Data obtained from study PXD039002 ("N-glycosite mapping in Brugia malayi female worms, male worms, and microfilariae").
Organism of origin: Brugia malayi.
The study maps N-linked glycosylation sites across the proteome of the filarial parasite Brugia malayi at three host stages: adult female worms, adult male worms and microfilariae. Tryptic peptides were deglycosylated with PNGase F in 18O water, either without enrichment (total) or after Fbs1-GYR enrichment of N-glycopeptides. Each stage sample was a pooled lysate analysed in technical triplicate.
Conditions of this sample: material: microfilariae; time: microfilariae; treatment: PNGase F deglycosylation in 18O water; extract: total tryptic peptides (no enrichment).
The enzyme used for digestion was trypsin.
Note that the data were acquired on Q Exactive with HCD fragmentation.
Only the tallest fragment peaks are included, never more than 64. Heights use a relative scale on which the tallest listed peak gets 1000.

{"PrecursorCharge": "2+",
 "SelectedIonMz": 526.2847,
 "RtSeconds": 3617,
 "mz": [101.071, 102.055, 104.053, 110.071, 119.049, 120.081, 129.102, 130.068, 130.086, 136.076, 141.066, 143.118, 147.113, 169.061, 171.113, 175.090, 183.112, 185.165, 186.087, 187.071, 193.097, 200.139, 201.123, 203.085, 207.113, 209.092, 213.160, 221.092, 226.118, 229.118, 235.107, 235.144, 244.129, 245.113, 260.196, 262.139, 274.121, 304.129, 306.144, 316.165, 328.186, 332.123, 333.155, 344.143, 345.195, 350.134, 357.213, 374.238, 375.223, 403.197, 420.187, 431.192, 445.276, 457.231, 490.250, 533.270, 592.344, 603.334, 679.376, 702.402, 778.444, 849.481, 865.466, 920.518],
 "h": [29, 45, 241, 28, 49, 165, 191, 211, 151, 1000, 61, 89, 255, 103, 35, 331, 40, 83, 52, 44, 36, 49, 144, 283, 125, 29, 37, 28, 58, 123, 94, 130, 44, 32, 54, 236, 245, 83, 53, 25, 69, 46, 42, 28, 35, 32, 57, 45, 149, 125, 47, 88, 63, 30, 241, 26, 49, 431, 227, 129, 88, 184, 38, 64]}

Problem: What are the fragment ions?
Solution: 147.113: y1 +K; 260.196: y2 +I; 374.238: y3 +N; 445.276: y4 +A; 592.344: y5 +F; 679.376: y6 +S; 778.444: y7 +V; 849.481: y8 +A; 920.518: y9 +A; 203.085: b2 +MA; 274.121: b3 +A; 129.102: y1-H2O; 130.086: y1-NH3; 357.213: y3-NH3; 175.090: a2; 306.144: int. SFA; 333.155: int. FAN; 420.187: int. SFAN; 104.053: imm M; 120.081: imm F

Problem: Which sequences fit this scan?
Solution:
  MAAVSFANIK 99%
Looks chimeric with: EGYVLDLDK (2+), giving 187.071: b2; 262.139: y2; 350.134: b3; 375.223: y3; 490.250: y4; 603.334: y5; 702.402: y6; 865.466: y7